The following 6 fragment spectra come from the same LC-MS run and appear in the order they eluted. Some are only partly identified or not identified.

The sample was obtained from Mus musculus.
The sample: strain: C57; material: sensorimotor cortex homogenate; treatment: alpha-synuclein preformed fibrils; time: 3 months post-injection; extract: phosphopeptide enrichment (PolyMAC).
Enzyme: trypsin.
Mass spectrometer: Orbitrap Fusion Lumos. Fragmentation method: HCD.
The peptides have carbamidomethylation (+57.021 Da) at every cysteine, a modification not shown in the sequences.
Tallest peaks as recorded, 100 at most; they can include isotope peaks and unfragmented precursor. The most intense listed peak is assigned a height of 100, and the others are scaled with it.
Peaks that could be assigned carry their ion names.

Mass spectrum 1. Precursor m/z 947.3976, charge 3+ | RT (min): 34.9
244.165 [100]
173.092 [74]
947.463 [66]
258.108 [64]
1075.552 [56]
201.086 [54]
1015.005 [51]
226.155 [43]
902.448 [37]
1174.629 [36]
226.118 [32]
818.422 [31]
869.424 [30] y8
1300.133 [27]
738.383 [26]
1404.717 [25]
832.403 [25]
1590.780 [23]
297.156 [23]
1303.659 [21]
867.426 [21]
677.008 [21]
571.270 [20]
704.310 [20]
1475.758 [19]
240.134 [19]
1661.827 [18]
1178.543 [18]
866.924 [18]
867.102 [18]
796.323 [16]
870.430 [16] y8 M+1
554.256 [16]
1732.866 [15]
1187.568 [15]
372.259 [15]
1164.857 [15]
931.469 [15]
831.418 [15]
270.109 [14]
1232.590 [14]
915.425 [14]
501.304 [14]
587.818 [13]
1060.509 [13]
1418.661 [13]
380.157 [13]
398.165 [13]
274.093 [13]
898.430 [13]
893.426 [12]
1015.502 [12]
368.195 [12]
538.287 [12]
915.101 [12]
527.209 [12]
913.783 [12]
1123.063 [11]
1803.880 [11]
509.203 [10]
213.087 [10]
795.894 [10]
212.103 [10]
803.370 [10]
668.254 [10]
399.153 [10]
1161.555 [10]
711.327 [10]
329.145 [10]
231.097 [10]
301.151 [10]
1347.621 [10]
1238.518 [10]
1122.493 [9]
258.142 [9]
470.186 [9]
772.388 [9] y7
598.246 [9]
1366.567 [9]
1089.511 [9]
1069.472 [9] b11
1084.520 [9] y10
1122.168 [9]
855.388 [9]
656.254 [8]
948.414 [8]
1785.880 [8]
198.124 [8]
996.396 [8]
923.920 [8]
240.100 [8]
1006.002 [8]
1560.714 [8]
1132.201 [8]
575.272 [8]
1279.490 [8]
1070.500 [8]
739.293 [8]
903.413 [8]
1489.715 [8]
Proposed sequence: DQPDGTSLSPAQS[Phospho]PS[Phospho]QSQPPAACTPR
Confidence: 20%
Next best: DQPDGTSLS[Phospho]PAQS[Phospho]PSQSQPPAACTPR [10%]; DQPDGTSLS[Phospho]PAQSPS[Phospho]QSQPPAACTPR [5%]
The fragments leave the site open.

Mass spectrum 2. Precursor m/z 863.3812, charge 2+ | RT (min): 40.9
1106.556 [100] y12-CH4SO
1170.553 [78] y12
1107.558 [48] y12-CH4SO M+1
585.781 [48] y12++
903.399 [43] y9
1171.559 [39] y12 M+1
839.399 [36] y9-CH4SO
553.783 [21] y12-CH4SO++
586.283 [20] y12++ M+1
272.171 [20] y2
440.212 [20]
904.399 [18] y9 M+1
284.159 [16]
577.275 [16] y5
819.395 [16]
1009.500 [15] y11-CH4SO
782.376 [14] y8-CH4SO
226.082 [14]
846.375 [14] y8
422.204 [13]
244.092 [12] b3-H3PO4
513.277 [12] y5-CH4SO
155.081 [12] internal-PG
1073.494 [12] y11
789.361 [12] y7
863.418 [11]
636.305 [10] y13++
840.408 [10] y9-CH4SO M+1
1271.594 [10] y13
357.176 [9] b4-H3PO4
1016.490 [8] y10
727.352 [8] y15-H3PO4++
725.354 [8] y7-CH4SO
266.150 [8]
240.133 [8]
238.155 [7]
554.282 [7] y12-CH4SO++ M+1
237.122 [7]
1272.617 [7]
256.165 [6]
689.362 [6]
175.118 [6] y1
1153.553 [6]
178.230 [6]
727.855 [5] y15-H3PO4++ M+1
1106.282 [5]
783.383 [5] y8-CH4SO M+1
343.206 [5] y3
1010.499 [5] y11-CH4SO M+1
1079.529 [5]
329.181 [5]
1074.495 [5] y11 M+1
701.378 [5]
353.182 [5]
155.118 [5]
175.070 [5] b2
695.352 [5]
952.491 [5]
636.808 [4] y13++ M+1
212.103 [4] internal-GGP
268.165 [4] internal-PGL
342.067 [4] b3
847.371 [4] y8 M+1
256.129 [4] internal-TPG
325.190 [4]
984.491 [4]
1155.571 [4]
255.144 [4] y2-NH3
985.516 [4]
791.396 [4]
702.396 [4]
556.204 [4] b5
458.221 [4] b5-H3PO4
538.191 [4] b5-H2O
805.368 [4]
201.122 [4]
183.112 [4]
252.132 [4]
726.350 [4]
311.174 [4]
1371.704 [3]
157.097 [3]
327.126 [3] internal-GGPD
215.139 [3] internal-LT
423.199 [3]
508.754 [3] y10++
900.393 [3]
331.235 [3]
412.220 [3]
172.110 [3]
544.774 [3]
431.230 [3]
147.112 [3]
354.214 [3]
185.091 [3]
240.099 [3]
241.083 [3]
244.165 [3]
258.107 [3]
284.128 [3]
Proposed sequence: SSS[Phospho]LTPGLGGPDSM[Oxidation]APR
Confidence: 95%
Matched intensity: 73%
Bonds covered: 13 of 16
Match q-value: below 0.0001

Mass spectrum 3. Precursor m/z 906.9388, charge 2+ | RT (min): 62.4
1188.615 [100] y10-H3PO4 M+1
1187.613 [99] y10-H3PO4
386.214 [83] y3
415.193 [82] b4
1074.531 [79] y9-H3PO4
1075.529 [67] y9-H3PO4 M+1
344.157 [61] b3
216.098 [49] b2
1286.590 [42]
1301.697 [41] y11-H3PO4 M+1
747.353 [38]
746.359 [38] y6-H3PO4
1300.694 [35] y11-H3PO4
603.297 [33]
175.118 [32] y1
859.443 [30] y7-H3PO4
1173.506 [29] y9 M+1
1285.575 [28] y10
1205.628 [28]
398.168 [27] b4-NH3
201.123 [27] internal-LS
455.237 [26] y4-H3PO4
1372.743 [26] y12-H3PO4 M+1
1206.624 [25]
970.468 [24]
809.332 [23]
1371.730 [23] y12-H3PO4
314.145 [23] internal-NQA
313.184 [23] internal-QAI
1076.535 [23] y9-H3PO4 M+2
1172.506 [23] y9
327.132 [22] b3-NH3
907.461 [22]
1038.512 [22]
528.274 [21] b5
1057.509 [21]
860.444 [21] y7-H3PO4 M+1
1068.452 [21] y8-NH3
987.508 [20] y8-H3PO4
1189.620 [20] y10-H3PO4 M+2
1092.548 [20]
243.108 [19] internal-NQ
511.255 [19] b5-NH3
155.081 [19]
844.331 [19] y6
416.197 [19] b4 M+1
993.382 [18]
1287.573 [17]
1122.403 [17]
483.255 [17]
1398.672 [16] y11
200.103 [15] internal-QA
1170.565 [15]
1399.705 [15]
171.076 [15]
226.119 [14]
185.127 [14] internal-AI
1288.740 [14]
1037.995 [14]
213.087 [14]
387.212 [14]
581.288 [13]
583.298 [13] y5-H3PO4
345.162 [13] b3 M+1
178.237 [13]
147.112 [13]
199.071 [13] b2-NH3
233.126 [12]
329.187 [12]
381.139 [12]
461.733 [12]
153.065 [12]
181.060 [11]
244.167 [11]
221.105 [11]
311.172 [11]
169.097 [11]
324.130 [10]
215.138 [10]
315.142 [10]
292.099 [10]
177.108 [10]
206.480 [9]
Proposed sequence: TNQAILSQLYQS[Phospho]PNR
Confidence: 99%
Matched intensity: 66%
Bonds covered: 8 of 14

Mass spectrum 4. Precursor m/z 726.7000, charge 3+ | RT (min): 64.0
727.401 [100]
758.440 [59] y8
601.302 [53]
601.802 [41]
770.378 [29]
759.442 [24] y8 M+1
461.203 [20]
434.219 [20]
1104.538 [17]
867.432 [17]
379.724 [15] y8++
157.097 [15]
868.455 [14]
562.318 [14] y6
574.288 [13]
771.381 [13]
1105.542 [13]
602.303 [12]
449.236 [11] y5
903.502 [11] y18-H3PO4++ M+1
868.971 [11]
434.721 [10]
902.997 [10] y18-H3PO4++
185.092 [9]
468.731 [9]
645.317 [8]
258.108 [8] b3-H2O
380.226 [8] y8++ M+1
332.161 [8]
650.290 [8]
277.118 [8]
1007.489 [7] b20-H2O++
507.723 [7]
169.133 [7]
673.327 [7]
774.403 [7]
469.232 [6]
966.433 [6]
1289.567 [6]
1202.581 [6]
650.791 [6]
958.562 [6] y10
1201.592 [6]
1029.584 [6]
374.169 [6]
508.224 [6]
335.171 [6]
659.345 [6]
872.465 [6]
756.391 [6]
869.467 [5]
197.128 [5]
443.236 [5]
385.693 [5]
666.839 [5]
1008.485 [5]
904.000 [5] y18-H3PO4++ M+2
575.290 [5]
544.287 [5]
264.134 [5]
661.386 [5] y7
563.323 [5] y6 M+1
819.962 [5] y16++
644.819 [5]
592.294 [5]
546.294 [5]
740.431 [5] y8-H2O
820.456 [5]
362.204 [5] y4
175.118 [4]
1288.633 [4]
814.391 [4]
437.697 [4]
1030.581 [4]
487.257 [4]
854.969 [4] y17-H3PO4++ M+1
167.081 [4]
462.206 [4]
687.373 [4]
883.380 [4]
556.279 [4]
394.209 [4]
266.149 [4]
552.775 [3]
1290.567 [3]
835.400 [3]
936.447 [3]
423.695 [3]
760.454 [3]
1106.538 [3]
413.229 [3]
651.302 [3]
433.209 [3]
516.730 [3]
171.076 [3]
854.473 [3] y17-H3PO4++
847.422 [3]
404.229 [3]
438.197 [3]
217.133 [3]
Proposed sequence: SSTPS[Phospho]PERQVASIPVLSGGTK
Confidence: 98%
Matched intensity: 23%
Bonds covered: 7 of 20

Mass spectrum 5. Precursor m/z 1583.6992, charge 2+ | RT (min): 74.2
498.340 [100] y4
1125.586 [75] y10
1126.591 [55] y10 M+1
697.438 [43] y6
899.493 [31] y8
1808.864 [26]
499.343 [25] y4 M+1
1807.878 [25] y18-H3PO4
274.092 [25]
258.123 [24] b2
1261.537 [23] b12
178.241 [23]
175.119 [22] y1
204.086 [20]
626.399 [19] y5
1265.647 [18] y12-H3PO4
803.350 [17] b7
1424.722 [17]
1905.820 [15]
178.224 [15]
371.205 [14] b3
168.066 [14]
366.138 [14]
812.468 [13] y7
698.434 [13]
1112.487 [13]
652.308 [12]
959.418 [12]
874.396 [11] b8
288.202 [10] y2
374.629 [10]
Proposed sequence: WALSTEDANASDPSAEGTAS[Phospho]PESDAQPLIR
Confidence: 85%
Matched intensity: 70%
Bonds covered: 13 of 29

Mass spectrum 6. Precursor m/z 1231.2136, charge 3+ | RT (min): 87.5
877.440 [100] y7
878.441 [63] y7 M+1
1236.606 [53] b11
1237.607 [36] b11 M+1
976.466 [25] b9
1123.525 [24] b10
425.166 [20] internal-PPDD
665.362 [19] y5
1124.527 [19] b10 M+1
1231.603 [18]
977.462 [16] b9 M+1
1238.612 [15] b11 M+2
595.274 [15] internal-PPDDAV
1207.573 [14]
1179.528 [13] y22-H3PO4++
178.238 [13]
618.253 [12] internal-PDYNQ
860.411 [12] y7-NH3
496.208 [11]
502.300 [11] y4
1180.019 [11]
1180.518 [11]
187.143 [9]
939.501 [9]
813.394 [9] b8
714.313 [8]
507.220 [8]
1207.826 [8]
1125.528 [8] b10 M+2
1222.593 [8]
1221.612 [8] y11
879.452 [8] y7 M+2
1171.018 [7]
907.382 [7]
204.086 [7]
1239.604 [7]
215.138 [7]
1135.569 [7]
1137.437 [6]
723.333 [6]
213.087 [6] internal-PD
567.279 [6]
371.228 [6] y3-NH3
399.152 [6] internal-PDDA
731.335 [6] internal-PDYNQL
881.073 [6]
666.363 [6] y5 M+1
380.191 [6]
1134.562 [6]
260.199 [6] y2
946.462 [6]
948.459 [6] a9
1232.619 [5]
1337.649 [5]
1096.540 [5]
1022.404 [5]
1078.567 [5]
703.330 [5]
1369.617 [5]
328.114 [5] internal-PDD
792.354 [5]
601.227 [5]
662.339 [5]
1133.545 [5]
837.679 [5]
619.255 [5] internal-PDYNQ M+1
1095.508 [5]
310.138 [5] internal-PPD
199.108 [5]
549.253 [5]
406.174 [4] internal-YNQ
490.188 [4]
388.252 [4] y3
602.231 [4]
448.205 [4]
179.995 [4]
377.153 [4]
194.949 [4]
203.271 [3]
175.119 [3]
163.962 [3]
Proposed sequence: GTSVMVTHYFLPPDDAVQS[Phospho]DDDSGTVPDYNQLK
Confidence: 85%
Next best: GTSVMVTHYFLPPDDAVQSDDDS[Phospho]GTVPDYNQLK [5%]
The fragments leave the site open.
Matched intensity: 63%
Bonds covered: 10 of 32
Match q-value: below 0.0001